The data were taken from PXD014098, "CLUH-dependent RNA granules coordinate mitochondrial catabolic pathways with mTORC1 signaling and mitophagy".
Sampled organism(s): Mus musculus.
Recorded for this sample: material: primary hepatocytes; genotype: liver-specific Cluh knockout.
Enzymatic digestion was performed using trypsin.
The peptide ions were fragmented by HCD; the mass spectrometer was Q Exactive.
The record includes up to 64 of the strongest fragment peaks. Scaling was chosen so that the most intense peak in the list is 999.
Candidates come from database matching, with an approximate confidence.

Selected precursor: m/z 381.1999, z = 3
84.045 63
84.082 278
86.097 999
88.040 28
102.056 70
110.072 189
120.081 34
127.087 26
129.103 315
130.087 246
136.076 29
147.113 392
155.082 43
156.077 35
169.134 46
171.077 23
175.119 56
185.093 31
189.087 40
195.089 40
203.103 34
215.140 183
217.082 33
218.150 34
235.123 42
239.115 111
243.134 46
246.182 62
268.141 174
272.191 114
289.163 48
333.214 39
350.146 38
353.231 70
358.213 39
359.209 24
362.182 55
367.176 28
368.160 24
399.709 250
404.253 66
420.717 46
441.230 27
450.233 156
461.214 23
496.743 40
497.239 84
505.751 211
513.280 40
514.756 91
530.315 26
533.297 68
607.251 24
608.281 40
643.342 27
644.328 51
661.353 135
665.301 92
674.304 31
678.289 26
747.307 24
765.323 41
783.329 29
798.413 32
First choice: LETHQEASVK
Confidence: 0.99
Not ruled out: none in contention
Mods: none
Elemental formula: C48H80N14O18
Calculated monoisotopic mass: 1140.5775 Da
Mass error: +0.3 ppm
Share of listed intensity explained: 72%
Bond coverage: 9 of 9
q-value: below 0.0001
Protein: Hexokinase-4 (Gck, P52792)
Taxon: Mus musculus
Observed mass: 1140.578 Da
Peaks accounted for: 84.05 -> immonium E-H2O, 84.08 -> immonium K-NH3, 86.10 -> immonium L/I, 102.06 -> immonium E, 110.07 -> immonium H, 129.10 -> y1-H2O, 130.09 -> y1-NH3, 147.11 -> y1, 215.14 -> a2, 239.12 -> internal TH, 243.13 -> b2, 246.18 -> y2, 333.21 -> y3, 350.15 -> internal ETH-H2O, 367.18 -> internal THQ, 368.16 -> internal ETH, 399.71 -> y7(2+), 404.25 -> y4, 441.23 -> y8-H2O(2+), 450.23 -> y8(2+), 505.75 -> y9-H2O(2+), 514.76 -> y9(2+), 533.30 -> y5, 643.34 -> y6-H2O, 644.33 -> y6-NH3, 661.35 -> y6, 798.41 -> y7